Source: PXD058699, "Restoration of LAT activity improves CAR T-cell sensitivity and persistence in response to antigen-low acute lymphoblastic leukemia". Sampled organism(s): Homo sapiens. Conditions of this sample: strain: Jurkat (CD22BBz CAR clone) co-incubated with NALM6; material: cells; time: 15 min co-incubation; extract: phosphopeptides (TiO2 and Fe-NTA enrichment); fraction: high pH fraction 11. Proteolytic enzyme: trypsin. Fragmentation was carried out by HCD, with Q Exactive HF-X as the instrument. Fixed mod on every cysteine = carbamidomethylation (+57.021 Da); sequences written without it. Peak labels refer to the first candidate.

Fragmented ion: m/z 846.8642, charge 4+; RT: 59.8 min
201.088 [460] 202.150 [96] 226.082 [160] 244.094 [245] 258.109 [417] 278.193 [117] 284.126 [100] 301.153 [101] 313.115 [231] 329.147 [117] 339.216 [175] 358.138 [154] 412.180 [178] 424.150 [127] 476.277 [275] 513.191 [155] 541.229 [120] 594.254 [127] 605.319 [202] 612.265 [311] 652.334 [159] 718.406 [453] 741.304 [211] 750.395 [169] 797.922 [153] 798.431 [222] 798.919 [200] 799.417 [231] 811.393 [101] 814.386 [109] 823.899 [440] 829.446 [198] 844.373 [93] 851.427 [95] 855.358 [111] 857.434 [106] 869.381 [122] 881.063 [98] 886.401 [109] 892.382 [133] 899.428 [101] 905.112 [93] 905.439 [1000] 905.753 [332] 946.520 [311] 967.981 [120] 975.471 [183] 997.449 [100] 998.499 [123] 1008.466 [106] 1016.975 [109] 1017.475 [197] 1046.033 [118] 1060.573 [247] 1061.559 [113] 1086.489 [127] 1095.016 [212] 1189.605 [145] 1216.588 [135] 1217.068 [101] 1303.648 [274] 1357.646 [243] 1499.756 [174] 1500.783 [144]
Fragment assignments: 339.22 is y3, 476.28 is y4, 605.32 is y5, 718.41 is y6, 946.52 is y8, 1060.57 is y9, 1189.61 is y10, 1303.65 is y11, 652.33 is y11^2, 1499.76 is y13, 750.40 is y13^2, 1016.98 is y17^2, 1095.02 is y19^2, 201.09 is b2, 258.11 is b3, 329.15 is b4, 829.45 is y7-H2O, 967.98 is y17-H3PO4^2, 1008.47 is y17-NH3^2, 1046.03 is y19-H3PO4^2, 1086.49 is y19-NH3^2, 513.19 is b6-H3PO4, 612.27 is b7-H3PO4, 741.30 is b8-H3PO4, 855.36 is b9-H3PO4, 301.15 is a4, 226.08 is int. EN-H2O, 244.09 is int. EN, 358.14 is int. ENN, 1017.48 is y17^2 M+1
Best match: AEGAS(ph)DVENNEGVTNHT(ph)PVNENVELEHSTK(+4)
ID confidence: 0.75
Close rivals: AEGAS(ph)DVENNEGVT(ph)NHTPVNENVELEHSTK(+4), 0.25
From protein: Nuclear protein MDM1 (MDM1, Q8TC05)
Location: 128-157
Taxon: Homo sapiens
Precursor neutral mass: 3383.428 Da